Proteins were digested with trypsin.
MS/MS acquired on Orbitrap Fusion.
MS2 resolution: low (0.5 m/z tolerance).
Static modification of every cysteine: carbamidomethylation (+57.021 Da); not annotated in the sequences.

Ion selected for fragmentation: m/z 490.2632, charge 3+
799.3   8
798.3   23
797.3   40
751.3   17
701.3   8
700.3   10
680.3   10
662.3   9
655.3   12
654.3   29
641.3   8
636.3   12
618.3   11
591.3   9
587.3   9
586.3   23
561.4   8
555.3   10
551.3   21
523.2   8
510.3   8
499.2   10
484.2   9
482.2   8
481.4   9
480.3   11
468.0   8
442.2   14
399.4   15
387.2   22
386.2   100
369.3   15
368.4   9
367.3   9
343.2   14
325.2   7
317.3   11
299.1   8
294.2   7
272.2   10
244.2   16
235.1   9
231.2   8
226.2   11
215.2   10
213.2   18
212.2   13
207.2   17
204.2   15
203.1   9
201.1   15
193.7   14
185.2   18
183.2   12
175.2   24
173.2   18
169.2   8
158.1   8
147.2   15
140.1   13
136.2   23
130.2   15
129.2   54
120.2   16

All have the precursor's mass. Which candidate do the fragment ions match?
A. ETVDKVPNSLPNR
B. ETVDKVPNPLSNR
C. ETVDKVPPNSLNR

Result: A, ETVDKVPNSLPNR. b and y ions that find a matching peak: 10 for A, 7 for B and 6 for C.

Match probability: 0.99
Ion assignments:
- 175.2: y1 +R
- 386.2: y3 +PN
- 499.2: y4 +L
- 586.3: y5 +S
- 700.3: y6 +N
- 797.3: y7 +P
- 399.4: y7(2+)
- 231.2: b2 +ET
- 442.2: b8(2+)
- 158.1: y1-NH3
- 561.4: y10-H2O(2+)
- 213.2: b2-H2O
- 555.3: b5-H2O
- 203.1: a2
- 387.2: y3 M+1
- 587.3: y5 M+1
- 798.3: y7 M+1